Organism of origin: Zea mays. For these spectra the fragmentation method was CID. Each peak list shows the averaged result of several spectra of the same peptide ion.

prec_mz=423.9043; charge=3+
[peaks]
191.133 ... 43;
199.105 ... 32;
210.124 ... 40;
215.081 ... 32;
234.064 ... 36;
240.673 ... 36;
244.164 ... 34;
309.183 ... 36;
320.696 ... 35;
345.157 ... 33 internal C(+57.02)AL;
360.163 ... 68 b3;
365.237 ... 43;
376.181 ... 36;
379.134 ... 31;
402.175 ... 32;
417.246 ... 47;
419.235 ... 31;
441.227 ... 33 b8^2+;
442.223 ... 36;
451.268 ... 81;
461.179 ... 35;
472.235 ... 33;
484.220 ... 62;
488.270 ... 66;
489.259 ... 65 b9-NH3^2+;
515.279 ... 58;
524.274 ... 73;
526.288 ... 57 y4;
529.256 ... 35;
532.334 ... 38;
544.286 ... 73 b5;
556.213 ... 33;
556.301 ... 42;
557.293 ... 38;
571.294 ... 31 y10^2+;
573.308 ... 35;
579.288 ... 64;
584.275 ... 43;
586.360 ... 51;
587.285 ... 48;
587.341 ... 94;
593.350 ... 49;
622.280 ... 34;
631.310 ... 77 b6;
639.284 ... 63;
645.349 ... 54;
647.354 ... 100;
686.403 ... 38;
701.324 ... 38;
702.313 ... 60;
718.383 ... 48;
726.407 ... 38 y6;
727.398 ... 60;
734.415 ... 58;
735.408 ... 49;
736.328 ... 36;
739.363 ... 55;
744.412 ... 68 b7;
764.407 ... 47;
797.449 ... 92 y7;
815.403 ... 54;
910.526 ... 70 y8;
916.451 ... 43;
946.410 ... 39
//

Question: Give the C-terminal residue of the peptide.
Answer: K = lysine.

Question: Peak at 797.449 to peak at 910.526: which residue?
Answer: The gap equals 113.077 and corresponds to leucine or isoleucine (L/I), which has a residue mass of 113.084.

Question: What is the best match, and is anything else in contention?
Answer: KC(+57.02)ALASIHLEK
Confidence: 99%

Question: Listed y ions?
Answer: y4, y6, y7, y8 and y10.

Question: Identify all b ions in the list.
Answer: b3, b5, b6, b7 and b8.

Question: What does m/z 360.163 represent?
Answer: m/z 360.163 is b3: the first 3 residues (KCA), charge 1+.